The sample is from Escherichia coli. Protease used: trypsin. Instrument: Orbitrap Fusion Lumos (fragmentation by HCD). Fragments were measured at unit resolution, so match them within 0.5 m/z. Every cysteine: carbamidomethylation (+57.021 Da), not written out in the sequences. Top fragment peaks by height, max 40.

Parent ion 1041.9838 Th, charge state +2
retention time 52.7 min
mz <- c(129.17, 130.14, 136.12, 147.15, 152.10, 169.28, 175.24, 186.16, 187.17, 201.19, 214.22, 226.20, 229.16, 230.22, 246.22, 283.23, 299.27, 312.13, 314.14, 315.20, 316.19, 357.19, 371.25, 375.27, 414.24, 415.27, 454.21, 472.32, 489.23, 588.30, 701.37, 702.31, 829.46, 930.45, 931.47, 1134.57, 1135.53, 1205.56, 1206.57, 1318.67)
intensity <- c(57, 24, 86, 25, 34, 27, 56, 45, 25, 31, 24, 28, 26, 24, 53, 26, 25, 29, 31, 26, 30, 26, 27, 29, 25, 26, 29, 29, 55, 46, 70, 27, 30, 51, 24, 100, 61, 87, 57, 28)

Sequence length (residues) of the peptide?
19 residues long.

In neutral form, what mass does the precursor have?
Taking the proton mass 1.00728 off the m/z and then multiplying by 2 gives 2081.953 Da.

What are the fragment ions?
mz,ion
1134.57,y_10
1205.56,y_11
701.37,y_6
1135.53,y_10 M+1
1206.57,y_11 M+1
175.24,y_1
489.23,y_4
246.22,y_2
930.45,y_8
588.30,y_5
186.16,b_2
314.14,b_3
829.46,y_7
375.27,y_3
1318.67,y_12
702.31,y_6 M+1
371.25,b_4
229.16,y_2-NH3
357.19,y_3-H2O
931.47,y_8 M+1

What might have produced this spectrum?
NAQGM(+15.99)CSLAGFTQIVNEAR
Match probability: 99%